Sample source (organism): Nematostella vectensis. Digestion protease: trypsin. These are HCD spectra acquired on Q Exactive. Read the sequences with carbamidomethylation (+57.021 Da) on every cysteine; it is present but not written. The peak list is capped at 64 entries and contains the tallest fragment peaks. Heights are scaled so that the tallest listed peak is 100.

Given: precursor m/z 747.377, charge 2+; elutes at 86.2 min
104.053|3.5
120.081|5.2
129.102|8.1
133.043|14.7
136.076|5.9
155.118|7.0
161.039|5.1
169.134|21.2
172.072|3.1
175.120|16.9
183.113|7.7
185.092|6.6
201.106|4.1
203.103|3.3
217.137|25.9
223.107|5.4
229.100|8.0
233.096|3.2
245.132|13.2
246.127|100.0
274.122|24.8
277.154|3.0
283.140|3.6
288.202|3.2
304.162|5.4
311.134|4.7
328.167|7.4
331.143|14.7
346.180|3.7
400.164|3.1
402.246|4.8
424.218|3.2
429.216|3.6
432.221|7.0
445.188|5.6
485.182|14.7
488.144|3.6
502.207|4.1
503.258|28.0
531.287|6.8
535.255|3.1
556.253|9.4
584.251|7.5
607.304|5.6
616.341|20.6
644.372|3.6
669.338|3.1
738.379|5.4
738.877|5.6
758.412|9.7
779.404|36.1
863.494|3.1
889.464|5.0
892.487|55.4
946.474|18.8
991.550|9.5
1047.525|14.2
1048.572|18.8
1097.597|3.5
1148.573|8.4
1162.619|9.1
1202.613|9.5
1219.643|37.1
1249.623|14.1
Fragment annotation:
- y(1), 175.120
- y(2), 288.202
- y(3), 402.246
- y(4), 531.287
- y(5), 644.372
- y(6), 758.412
- y(7), 889.464
- y(8), 946.474
- y(9), 1047.525
- y(10), 1148.573
- y(11), 1249.623
- b(2), 245.132
- b(3), 346.180
- b(3)-H2O, 328.167
- b(4)-H2O, 429.216
- a(2), 217.137
- precursor-H2O²⁺, 738.379
- imm. M, 104.053
- precursor-H2O²⁺ iso1, 738.877
Best hit: LMTTTGMNLENLR (99%)
Formula: C61H108N18O21S2 | Explained intensity: 24% | Cleavages seen: 11 of 12 | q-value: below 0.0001 | Protein: Leucine-rich repeat-containing protein 23 (NEMVEDRAFT_v1g237728, A7REV6) | Position in protein: 177-189 | Taxon: Nematostella vectensis | Observed mass: 1492.739 Da
Likely interfering peptide: CLGNGVLYIAQER (2+), giving b(2) 274.122, y(2) 304.162, b(3) 331.143, y(3) 432.221, b(4) 445.188, b(5) 502.207, y(4) 503.258, y(5) 616.341, y(6) 779.404, y(7) 892.487, y(9) 1048.572, y(10) 1162.619, y(11) 1219.643